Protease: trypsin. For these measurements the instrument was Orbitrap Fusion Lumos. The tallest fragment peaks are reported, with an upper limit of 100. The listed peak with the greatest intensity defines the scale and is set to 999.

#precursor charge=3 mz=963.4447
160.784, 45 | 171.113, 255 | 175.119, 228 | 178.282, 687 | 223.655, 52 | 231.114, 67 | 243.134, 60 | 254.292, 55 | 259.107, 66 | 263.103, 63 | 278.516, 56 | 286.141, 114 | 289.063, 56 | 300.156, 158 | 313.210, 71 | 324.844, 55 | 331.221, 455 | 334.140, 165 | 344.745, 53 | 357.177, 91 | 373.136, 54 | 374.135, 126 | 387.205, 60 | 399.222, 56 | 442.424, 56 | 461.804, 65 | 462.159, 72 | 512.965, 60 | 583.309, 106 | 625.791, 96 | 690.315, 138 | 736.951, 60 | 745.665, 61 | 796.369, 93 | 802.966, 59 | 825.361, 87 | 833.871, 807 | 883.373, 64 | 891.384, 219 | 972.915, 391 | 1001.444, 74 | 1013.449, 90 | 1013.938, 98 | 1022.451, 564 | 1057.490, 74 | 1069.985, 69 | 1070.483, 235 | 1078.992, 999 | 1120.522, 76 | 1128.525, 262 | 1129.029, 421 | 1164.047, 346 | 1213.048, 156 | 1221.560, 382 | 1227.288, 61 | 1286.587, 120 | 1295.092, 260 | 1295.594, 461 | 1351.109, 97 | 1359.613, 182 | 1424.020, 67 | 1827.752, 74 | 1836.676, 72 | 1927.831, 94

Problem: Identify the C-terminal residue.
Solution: That is arginine (R).

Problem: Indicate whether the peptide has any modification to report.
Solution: No, none to report.

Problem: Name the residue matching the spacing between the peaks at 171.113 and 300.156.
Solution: The spacing comes out at 129.043. That corresponds to glutamate (E), residue mass 129.043.

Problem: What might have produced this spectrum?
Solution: {"GIEFDAVLVYDASEEHYHTEHDRR": "99%"}

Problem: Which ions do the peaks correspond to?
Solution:
mz,ion
171.113,b2
175.119,y1
243.134,IE internal
263.103,FD internal
286.141,DAV internal
300.156,b3
313.210,y2-H2O
331.221,y2
334.140,FDA internal
399.222,DAVL internal
583.309,y4
625.791,y9++
690.315,y10++
796.369,y6-NH3
825.361,y13-NH3++
833.871,y13++
891.384,y14++
972.915,y15++
1013.449,y16-H2O++
1013.938,y16-NH3++
1022.451,y16++
1069.985,y17-H2O++
1070.483,y17-NH3++
1078.992,y17++
1128.525,y18++
1129.029,y18++ iso1
1164.047,y19++
1213.048,b21-H2O++
1221.560,y20++
1286.587,y21-NH3++
1295.092,y21++
1295.594,y21++ iso1
1351.109,y22-NH3++
1359.613,y22++

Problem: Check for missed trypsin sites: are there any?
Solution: 1 missed, following R23.

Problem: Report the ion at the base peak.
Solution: Ion: y17++. m/z: 1078.992. Corresponds to the last 17 residues (LVYDASEEHYHTEHDRR), charge 2+.